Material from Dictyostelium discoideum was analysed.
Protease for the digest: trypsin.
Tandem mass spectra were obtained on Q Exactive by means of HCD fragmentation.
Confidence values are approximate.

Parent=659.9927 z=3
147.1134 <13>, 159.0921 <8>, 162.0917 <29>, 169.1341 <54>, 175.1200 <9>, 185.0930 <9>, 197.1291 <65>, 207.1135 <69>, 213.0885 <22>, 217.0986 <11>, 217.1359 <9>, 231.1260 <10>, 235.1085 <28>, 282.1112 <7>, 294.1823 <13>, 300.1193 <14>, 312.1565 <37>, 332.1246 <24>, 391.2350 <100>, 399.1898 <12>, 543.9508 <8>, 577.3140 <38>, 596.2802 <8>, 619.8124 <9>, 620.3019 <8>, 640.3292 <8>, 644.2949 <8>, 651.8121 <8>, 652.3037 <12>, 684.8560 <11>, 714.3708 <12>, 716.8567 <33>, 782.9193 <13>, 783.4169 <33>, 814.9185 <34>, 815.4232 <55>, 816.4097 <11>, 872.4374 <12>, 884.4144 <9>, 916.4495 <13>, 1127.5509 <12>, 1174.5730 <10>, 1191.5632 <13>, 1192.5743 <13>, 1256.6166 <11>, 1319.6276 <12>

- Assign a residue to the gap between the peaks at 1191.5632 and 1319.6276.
  The two peaks differ by 128.0644; this matches glutamine (Q), residue mass 128.0586.

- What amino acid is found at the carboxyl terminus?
  K (lysine).

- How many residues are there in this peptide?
  Residues: 16.

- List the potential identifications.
  FSDPVIQSDM[Oxidation]KHWPFK
Reliability: 99%

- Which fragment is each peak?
  391.2350 = y3 | 207.1135 = a2 | 197.1291 = int(PV) | 815.4232 = y13^2+i | 169.1341 = int(PV-CO) | 577.3140 = y4 | 312.1565 = int(DPV) | 814.9185 = y13^2 | 716.8567 = y11^2 | 235.1085 = b2 | 332.1246 = b3-H2O | 213.0885 = int(DP) | 300.1193 = int(SDP) | 1192.5743 = y9+i | 294.1823 = y2 | 782.9193 = y13-CH4SO^2 | 147.1134 = y1 | 1191.5632 = y9 | 1319.6276 = y10 | 714.3708 = y5 | 872.4374 = y14^2 | 399.1898 = int(SDPV) | 684.8560 = y11-CH4SO^2 | 217.0986 = b2-H2O | 185.0930 = int(DP-CO) | 159.0921 = immonium W | 596.2802 = y9^2 | 640.3292 = int(PVIQSD) | 282.1112 = int(SDP-H2O)

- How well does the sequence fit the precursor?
  Calculated m/z: 659.9891; error: +5.5 ppm.

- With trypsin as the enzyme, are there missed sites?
  1, namely after K11.